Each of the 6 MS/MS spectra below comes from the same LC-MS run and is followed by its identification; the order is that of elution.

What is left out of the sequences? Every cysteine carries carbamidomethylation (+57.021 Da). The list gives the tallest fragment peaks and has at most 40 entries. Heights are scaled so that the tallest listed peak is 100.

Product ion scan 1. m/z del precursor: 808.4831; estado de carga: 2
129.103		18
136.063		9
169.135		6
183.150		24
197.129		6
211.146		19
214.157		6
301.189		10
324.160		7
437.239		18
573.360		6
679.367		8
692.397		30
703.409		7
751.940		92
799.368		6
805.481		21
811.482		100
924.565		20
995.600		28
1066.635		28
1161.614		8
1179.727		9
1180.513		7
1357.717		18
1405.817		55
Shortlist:
- LPPELAAIPAVKPGSR | highly likely
Interpreted peaks:
129.103		18 ?
136.063		9 ?
169.135		6 ?
183.150		24 a2
197.129		6 ?
211.146		19 b2
214.157		6 ?
301.189		10 ?
324.160		7 ?
437.239		18 b4
573.360		6 ?
679.367		8 ?
692.397		30 b7
703.409		7 y14++
751.940		92 y15++
799.368		6 ?
805.481		21 b8
811.482		100 y8
924.565		20 y9
995.600		28 y10
1066.635		28 y11
1161.614		8 ?
1179.727		9 y12
1180.513		7 ?
1357.717		18 ?
1405.817		55 y14

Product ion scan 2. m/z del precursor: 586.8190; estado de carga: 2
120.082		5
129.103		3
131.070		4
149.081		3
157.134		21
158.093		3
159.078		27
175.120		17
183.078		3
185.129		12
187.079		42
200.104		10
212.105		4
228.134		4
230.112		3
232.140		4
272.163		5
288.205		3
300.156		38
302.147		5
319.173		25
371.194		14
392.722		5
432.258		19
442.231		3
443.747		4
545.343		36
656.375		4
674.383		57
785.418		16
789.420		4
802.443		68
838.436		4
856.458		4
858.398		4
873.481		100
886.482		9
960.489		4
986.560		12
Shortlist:
- DALAQELLSGR | almost certain
Interpreted peaks:
120.082		5 ?
129.103		3 ?
131.070		4 ?
149.081		3 ?
157.134		21 int(AL-CO)
158.093		3 y1-NH3
159.078		27 a2
175.120		17 y1
183.078		3 ?
185.129		12 int(AL)
187.079		42 ?
200.104		10 int(AQ)
212.105		4 ?
228.134		4 ?
230.112		3 ?
232.140		4 y2
272.163		5 a3
288.205		3 ?
300.156		38 b3
302.147		5 y3-NH3
319.173		25 y3
371.194		14 b4
392.722		5 y7-H2O++
432.258		19 y4
442.231		3 int(LAQE)
443.747		4 ?
545.343		36 y5
656.375		4 y6-H2O
674.383		57 y6
785.418		16 y7-NH3
789.420		4 ?
802.443		68 y7
838.436		4 ?
856.458		4 y8-NH3
858.398		4 ?
873.481		100 y8
886.482		9 ?
960.489		4 ?
986.560		12 y9

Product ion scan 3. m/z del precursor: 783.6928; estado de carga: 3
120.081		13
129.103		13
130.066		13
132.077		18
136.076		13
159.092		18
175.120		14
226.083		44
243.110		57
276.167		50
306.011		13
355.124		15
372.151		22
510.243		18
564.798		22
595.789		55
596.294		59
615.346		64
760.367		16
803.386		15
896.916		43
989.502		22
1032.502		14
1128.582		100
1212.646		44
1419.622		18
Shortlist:
- NQEWWSVCMPCQKPLETR | highly likely
Interpreted peaks:
120.081		13 ?
129.103		13 ?
130.066		13 ?
132.077		18 ?
136.076		13 ?
159.092		18 immonium W
175.120		14 y1
226.083		44 b2-NH3
243.110		57 b2
276.167		50 y2
306.011		13 ?
355.124		15 b3-NH3
372.151		22 b3
510.243		18 ?
564.798		22 y9++
595.789		55 ?
596.294		59 ?
615.346		64 y5
760.367		16 ?
803.386		15 y13++
896.916		43 ?
989.502		22 ?
1032.502		14 ?
1128.582		100 y9
1212.646		44 ?
1419.622		18 ?

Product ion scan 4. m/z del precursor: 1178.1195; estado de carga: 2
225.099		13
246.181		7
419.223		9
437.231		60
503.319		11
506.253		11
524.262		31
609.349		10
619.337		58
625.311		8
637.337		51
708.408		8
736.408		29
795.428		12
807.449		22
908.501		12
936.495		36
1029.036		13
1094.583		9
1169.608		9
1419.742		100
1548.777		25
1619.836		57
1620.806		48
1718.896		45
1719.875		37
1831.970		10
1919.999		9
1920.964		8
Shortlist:
- WIHSIVAEPEVGEIYEGTVVK | almost certain
Interpreted peaks:
225.099		13 int(HS)
246.181		7 y2
419.223		9 b3-H2O
437.231		60 b3
503.319		11 y5
506.253		11 b4-H2O
524.262		31 b4
609.349		10 a5
619.337		58 b5-H2O
625.311		8 ?
637.337		51 b5
708.408		8 ?
736.408		29 b6
795.428		12 y7
807.449		22 b7
908.501		12 y8
936.495		36 b8
1029.036		13 ?
1094.583		9 y10
1169.608		9 precursor-NH3++
1419.742		100 y13
1548.777		25 y14
1619.836		57 y15
1620.806		48 ?
1718.896		45 y16
1719.875		37 ?
1831.970		10 y17
1919.999		9 ?
1920.964		8 ?

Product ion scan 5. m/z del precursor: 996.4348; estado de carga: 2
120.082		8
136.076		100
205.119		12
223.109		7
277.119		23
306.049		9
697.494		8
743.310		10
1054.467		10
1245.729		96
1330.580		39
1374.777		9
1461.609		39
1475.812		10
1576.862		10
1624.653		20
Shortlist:
- FEMTPHPVEFDMYYSV | highly likely
Interpreted peaks:
120.082		8 immonium F
136.076		100 immonium Y
205.119		12 y2
223.109		7 ?
277.119		23 b2
306.049		9 ?
697.494		8 ?
743.310		10 b6
1054.467		10 ?
1245.729		96 ?
1330.580		39 b11
1374.777		9 ?
1461.609		39 b12
1475.812		10 ?
1576.862		10 ?
1624.653		20 b13

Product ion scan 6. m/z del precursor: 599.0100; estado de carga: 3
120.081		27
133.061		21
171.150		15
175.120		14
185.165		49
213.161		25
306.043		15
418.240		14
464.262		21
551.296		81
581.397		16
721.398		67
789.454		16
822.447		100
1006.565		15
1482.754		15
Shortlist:
- VITYQLAALTGLSAFAR | highly likely
Interpreted peaks:
120.081		27 immonium F
133.061		21 ?
171.150		15 ?
175.120		14 y1
185.165		49 a2
213.161		25 b2
306.043		15 ?
418.240		14 ?
464.262		21 y4
551.296		81 y5
581.397		16 ?
721.398		67 y7
789.454		16 b7
822.447		100 y8
1006.565		15 y10
1482.754		15 ?

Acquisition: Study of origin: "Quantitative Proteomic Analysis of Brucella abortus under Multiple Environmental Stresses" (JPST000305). The sample originates from Brucella abortus. The digestion used trypsin. MS/MS acquired on Q Exactive.